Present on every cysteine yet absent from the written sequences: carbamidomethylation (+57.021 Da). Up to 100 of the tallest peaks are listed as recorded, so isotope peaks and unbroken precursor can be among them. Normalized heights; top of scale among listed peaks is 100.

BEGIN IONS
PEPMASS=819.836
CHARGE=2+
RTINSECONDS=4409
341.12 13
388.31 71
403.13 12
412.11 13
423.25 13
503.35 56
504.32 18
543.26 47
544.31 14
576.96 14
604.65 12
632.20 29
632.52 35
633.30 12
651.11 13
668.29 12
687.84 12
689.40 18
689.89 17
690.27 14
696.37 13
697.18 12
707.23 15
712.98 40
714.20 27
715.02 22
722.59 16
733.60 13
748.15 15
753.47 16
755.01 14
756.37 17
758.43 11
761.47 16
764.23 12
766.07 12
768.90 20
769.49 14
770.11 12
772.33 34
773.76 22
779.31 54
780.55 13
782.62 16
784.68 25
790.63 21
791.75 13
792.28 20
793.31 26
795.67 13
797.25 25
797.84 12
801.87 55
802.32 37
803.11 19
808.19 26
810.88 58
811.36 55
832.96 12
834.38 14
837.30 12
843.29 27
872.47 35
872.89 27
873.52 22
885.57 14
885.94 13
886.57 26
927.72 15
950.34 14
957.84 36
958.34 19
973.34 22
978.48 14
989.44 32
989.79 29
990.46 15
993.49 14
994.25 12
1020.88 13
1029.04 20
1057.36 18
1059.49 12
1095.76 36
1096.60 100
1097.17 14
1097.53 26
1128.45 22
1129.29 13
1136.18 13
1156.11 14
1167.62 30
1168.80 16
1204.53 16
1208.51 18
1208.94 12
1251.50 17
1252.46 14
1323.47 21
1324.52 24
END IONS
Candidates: {"EWDGPM(+15.99)QFEDPSGK": "99%"}
Modified residues: oxidation on M6 | Monoisotopic mass: 1637.6668 Da | Bonds covered: 6 of 13 | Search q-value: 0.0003 | Protein match: Cytochrome c peroxidase, mitochondrial (AB1Y20_011687, A0AB34IJ87) | Location: 249-262 | Organism: Prymnesium parvum | Measured neutral mass: 1637.657 Da | Order taken from the database: E1-W2, G4-Q7, P11-K14
Fragment assignments: y4 = 388.31, prec-H2O++ = 810.88, y5 = 503.35, y7 = 779.31, y6 = 632.52, b8-H2O = 989.44, b7-NH3 = 843.29, y12 = 1323.47, y5 isotope = 504.32, y11 = 1208.51, b10 = 1251.50, b10 isotope = 1252.46, a3 = 403.13

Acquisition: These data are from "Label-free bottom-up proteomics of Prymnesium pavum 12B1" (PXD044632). Organism: Prymnesium parvum. Experimental condition: strain: 12B1; material: lyophilized cell pellet; extract: tryptic peptides (urea/SDS lysate). Cleaved with trypsin. The fragmentation method was CID, and the measurements were made on Orbitrap Fusion. Fragment tolerance: 0.5 m/z.